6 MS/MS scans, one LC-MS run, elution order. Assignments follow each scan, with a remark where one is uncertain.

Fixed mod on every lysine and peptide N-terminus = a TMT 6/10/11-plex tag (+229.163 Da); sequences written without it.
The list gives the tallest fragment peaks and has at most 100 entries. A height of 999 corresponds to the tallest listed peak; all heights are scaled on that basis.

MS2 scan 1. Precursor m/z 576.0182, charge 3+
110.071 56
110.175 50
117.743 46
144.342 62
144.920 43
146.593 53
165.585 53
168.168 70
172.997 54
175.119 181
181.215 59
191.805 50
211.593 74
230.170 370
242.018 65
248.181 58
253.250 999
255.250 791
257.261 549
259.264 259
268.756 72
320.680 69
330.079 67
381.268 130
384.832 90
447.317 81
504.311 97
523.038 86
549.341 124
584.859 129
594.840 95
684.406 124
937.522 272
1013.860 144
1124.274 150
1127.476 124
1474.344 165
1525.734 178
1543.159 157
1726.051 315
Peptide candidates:
#1 TKTPGPGAQAALR [80%]
Peak assignments: y1 = 175.119, y10 = 937.522, b7^2+ = 549.341, b8^2+ = 584.859, b10^2+ = 684.406, tag ion = 230.170

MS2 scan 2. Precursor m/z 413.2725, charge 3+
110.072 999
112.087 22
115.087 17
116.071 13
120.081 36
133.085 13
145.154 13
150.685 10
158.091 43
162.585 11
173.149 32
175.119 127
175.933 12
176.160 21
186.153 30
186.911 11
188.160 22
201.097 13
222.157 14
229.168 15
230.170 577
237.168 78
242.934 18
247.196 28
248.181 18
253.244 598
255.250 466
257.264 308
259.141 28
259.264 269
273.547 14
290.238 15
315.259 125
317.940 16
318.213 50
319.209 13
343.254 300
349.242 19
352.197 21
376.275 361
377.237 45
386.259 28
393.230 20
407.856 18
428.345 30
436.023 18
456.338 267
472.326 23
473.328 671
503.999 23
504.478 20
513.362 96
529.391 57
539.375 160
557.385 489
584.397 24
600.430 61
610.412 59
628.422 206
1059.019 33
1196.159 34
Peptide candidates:
#1 ILTAHPK [90%]
Peak assignments: y1 = 376.275, y2 = 473.328, y2^2+ = 237.168, b1 = 343.254, b2 = 456.338, b3 = 557.385, b4 = 628.422, b3-H2O = 539.375, b4-H2O = 610.412, a1 = 315.259, a2 = 428.345, a3 = 529.391, a4 = 600.430, imm(H) = 110.072, tag ion = 230.170

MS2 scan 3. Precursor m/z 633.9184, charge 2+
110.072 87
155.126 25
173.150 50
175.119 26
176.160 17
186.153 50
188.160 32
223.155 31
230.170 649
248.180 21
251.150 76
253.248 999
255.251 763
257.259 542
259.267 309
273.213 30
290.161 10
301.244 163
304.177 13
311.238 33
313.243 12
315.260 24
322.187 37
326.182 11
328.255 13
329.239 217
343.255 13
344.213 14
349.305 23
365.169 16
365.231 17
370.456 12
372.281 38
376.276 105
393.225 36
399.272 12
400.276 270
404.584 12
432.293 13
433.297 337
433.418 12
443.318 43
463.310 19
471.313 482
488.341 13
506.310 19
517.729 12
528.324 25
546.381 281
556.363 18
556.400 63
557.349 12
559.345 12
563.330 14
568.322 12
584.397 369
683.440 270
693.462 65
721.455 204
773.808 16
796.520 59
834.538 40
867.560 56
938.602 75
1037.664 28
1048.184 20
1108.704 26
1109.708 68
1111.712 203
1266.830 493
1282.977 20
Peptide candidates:
#1 QILHLGK [20%]
#2 QILHGLK [10%]
Peak assignments under the best match: y1 = 376.276, y2 = 433.297, y3 = 546.381, y4 = 683.440, y5 = 796.520, b2 = 471.313, b3 = 584.397, b4 = 721.455, b5 = 834.538, a2 = 443.318, a3 = 556.400, a4 = 693.462, prec = 1266.830, imm(H) = 110.072, tag ion = 230.170

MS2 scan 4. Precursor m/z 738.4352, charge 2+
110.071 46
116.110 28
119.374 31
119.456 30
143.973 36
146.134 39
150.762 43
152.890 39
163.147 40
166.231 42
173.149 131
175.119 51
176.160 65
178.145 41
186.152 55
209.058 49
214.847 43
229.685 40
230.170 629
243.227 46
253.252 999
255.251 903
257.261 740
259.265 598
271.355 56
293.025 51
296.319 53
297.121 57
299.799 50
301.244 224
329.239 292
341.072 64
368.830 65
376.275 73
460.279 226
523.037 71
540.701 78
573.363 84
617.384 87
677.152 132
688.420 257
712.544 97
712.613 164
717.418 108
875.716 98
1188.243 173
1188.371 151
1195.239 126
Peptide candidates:
#1 VMISGAPASGK [65%]
Peak assignments: y1 = 376.275, y5 = 688.420, b1 = 329.239, b2 = 460.279, b3 = 573.363, b5 = 717.418, a1 = 301.244, tag ion = 230.170

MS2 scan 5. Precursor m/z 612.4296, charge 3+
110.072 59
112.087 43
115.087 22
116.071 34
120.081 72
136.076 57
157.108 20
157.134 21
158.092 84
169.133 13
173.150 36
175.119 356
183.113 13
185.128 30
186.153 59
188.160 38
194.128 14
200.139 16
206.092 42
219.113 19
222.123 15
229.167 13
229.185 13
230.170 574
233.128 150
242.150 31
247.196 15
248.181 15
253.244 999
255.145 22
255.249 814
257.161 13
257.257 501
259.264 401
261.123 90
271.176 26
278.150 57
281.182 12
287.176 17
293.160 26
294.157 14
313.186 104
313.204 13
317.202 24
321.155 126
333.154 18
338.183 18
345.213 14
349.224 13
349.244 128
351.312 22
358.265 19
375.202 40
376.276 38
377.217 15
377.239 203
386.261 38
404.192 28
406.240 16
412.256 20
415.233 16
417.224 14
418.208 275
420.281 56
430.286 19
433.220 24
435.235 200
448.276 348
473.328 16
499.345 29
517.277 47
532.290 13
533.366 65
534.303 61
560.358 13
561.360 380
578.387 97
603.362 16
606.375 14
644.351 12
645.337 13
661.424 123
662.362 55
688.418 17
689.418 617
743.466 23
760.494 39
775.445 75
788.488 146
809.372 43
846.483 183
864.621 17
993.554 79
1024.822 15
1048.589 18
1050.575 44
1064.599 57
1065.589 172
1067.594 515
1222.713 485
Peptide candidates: no reliable match
Seems to contain ions of: FALQVPYR/2 at m/z 611.86, with y1 = 175.119, y2 = 338.183, y3 = 435.235, b2 = 448.276, y4 = 534.303, b3 = 561.360, y5 = 662.362, b4 = 689.418, y6 = 775.445, b5 = 788.488, y7 = 846.483

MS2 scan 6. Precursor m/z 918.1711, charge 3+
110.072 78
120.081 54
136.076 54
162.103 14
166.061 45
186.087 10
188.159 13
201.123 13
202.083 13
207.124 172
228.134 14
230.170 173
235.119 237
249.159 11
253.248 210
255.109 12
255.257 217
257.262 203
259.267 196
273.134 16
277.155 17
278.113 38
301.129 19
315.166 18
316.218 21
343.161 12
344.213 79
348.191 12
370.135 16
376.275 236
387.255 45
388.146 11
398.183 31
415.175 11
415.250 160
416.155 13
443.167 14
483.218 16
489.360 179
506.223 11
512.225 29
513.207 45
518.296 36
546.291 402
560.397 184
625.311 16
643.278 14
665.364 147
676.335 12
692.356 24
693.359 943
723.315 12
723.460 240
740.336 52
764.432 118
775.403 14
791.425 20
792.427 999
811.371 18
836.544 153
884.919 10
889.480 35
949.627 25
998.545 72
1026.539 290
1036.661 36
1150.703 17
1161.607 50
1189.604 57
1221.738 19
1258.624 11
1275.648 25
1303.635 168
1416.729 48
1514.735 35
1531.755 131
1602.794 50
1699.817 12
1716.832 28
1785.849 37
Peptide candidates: no confident match
Seems to contain ions of: NAMFVPHYNLNANSIIYALK/3 at m/z 917.83, with y1 = 376.275, b2 = 415.250, y2 = 489.360, b3 = 546.291, y3 = 560.397, b4 = 693.359, y4 = 723.460, b5 = 792.427, y5 = 836.544, b6 = 889.480, y6 = 949.627, b7 = 1026.539, y7 = 1036.661, y8 = 1150.703, b8 = 1189.604, y9 = 1221.738, b10 = 1416.729

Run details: Sample from Lathyrus oleraceus subsp. oleraceus. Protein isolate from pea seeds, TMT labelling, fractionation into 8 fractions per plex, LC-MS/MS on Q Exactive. The sample: material: seed protein isolate. The protease used was trypsin. Instrument used: Q Exactive.